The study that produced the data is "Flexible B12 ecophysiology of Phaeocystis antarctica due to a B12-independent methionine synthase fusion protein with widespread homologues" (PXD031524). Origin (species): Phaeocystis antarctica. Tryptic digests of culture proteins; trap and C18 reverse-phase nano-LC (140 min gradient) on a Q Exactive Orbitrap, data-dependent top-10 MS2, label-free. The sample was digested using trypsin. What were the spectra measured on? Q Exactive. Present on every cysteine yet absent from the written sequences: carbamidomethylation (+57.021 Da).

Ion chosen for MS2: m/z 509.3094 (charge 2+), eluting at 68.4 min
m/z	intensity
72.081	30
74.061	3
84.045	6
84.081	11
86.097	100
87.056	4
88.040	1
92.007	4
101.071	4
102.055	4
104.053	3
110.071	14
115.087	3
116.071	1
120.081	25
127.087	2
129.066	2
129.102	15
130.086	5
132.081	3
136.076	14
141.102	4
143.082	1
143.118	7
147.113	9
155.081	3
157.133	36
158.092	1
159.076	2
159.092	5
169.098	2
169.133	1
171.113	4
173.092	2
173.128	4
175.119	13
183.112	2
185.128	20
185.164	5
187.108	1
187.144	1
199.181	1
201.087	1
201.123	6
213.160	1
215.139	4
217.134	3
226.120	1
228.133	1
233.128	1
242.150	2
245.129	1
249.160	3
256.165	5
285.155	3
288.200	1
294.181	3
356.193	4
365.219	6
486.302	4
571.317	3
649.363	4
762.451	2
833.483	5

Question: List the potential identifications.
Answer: ALALNGIAFK, almost certain

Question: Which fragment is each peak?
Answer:
* 86.097 = immonium L/I
* 157.133 = a2+
* 120.081 = immonium F
* 185.128 = b2+
* 129.102 = y1-H2O+
* 84.081 = immonium K-NH3
* 147.113 = y1+
* 143.118 = internal GI-CO
* 365.219 = y3+
* 833.483 = y8+
* 256.165 = b3+
* 130.086 = y1-NH3+
* 87.056 = immonium N
* 171.113 = internal GI
* 649.363 = y6+
* 356.193 = internal ALNG
* 294.181 = y2+
* 285.155 = internal LNG
* 242.150 = internal GIA
* 762.451 = y7+
* 228.133 = internal LN